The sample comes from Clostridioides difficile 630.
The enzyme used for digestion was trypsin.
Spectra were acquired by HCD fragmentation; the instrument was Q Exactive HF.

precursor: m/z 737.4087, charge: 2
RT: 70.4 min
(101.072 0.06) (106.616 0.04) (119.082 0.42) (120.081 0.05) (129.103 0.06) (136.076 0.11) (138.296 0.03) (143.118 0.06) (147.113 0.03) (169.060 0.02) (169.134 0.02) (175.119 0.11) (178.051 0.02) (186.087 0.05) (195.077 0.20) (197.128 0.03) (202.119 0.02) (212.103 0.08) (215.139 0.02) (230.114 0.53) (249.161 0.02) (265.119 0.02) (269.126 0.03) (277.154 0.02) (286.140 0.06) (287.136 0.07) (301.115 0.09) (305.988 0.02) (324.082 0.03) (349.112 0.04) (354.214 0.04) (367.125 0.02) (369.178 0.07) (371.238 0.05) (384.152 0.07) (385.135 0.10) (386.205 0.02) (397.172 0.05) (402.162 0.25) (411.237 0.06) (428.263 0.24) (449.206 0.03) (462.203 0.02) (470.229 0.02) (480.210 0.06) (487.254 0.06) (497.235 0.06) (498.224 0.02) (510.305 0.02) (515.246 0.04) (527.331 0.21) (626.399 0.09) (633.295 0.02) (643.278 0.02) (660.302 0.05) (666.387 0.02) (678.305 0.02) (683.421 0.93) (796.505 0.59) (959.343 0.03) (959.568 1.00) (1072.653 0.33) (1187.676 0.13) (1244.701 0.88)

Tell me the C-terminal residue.
Arginine [R].

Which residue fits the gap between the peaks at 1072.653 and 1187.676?
Here the gap is 115.023, a match for aspartate (D) with its residue mass of 115.027.

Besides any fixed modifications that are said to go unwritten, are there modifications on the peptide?
No modifications to list.

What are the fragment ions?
{"175.119": "y1 +R", "371.238": "y3 +PV", "428.263": "y4 +G", "527.331": "y5 +V", "626.399": "y6 +V", "683.421": "y7 +G", "796.505": "y8 +I", "959.568": "y9 +Y", "1072.653": "y10 +I", "1187.676": "y11 +D", "1244.701": "y12 +G", "230.114": "b2 +TQ", "287.136": "b3 +G", "402.162": "b4 +D", "515.246": "b5 +I", "678.305": "b6 +Y", "354.214": "y3-NH3", "411.237": "y4-NH3", "510.305": "y5-NH3", "666.387": "y7-NH3", "212.103": "b2-H2O", "269.126": "b3-H2O", "384.152": "b4-H2O", "385.135": "b4-NH3", "497.235": "b5-H2O", "498.224": "b5-NH3", "660.302": "b6-H2O", "202.119": "a2", "487.254": "a5", "169.134": "internal PV-CO", "186.087": "internal QG", "197.128": "internal PV", "249.161": "internal IY-CO", "277.154": "internal IY", "286.140": "internal GDI", "301.115": "internal QGD", "449.206": "internal GDIY", "101.072": "imm(Q)", "136.076": "imm(Y)"}

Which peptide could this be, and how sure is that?
1. TQGDIYIGVVGPVR - 0.99

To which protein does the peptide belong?
Stage IV sporulation protein A (spoIVA, Q182W3), residues 13 to 26.

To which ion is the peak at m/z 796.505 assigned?
Assignment for m/z 796.505: y8, i.e. the last 8 residues (IGVVGPVR), charge 1+.